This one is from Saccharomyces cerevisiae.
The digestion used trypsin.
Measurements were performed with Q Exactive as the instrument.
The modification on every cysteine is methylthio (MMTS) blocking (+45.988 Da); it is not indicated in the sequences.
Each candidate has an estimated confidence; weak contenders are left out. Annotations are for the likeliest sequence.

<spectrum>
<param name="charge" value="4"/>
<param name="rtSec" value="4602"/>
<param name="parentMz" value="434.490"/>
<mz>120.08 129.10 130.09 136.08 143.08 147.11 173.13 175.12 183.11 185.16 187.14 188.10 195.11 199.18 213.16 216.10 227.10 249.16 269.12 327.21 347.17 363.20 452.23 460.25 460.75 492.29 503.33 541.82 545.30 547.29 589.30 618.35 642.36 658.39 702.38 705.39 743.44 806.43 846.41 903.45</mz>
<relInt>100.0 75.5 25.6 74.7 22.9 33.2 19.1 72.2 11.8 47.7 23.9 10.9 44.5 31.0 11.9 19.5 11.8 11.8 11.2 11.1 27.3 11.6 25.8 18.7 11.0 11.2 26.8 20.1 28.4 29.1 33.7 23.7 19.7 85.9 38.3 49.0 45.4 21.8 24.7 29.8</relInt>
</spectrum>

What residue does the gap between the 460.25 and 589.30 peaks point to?
Observed difference: 129.05. Matching residue: glutamate (E). Residue mass: 129.04.

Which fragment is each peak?
m/z 175.12: y1 +R
m/z 503.33: y4 +SLK
m/z 618.35: y5 +D
m/z 705.39: y6 +S
m/z 806.43: y7 +T
m/z 460.75: y8²⁺ +N
m/z 363.20: b3 +KYA
m/z 460.25: b4 +P
m/z 589.30: b5 +E
m/z 702.38: b6 +L
m/z 903.45: y8-NH3
m/z 452.23: y8-NH3²⁺
m/z 136.08: Imm-Y

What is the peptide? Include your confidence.
KYAPELLNTSDSLKR
Reliability: 99%
Lower-ranked matches: none in contention

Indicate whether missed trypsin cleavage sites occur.
2, after K1 and K14.